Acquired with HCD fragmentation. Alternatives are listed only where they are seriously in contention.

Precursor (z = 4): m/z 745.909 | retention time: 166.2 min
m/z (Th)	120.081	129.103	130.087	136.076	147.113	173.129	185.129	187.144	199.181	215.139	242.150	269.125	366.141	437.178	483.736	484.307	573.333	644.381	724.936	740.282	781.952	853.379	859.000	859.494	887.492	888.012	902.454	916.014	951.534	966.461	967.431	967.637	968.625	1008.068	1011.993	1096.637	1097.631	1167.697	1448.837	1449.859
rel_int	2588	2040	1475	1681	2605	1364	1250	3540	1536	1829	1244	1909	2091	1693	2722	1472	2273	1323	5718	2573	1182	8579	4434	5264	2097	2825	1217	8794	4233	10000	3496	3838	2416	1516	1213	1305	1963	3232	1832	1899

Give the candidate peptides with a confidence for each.
#1 KM[Oxidation]EYDGILIAGGPGNPALAEPLIQNVRK, probability 99%

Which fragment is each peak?
* 147.113 = y1
* 644.381 = y5
* 484.307 = y8++
* 1096.637 = y9
* 1167.697 = y10
* 1448.837 = y13
* 724.936 = y13++
* 781.952 = y14++
* 859.000 = y16++
* 887.492 = y17++
* 916.014 = y18++
* 951.534 = y19++
* 1008.068 = y20++
* 859.494 = y25+++
* 740.282 = b6
* 853.379 = b7
* 966.461 = b8
* 483.736 = b8++
* 129.103 = y1-H2O
* 130.087 = y1-NH3
* 185.129 = int. IA
* 242.150 = int. IQ
* 269.125 = int. PGN
* 136.076 = imm. Y

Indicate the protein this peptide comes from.
Carbamoyl-phosphate synthase [ammonia], mitochondrial (CPS1, P31327), residues 253 to 280.

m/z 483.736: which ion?
The ion at m/z 483.736 is b8++, corresponding to the first 8 residues (KMEYDGIL), charge 2+.

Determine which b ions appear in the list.
b6, b7 and b8.

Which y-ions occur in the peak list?
y1, y5, y8, y9, y10, y13, y14, y16, y17, y18, y19, y20 and y25.